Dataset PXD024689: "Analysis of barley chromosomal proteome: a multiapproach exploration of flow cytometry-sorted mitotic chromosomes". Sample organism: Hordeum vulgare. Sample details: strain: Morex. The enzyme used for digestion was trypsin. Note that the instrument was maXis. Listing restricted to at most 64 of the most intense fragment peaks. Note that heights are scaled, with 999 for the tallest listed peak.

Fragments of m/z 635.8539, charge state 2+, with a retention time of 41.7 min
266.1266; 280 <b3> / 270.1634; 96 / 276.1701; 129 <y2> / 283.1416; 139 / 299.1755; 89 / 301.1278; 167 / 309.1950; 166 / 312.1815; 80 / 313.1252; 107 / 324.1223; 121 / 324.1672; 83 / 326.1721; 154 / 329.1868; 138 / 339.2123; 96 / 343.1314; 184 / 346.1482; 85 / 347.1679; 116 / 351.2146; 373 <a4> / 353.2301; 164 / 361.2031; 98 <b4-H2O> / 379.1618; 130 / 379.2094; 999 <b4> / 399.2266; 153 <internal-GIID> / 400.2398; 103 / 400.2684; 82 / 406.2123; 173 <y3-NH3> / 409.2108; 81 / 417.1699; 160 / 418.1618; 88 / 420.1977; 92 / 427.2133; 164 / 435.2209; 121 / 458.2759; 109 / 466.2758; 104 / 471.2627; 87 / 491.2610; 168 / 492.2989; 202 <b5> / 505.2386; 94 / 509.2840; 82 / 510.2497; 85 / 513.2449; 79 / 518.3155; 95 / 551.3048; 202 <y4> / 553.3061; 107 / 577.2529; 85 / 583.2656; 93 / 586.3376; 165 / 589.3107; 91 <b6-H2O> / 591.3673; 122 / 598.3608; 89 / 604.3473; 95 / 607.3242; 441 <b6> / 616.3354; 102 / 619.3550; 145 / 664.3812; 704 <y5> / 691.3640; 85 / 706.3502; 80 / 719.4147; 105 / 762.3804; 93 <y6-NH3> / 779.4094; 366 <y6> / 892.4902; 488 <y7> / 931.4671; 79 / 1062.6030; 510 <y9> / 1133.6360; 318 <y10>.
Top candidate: HAGIIDIQFTR
Posterior probability: 99%
Chemical formula: C57H91N17O16 | Theoretical neutral mass: 1269.6830 Da | Precursor mass error: +8.1 ppm | Intensity explained: 52% | Observed mass: 1269.693 Da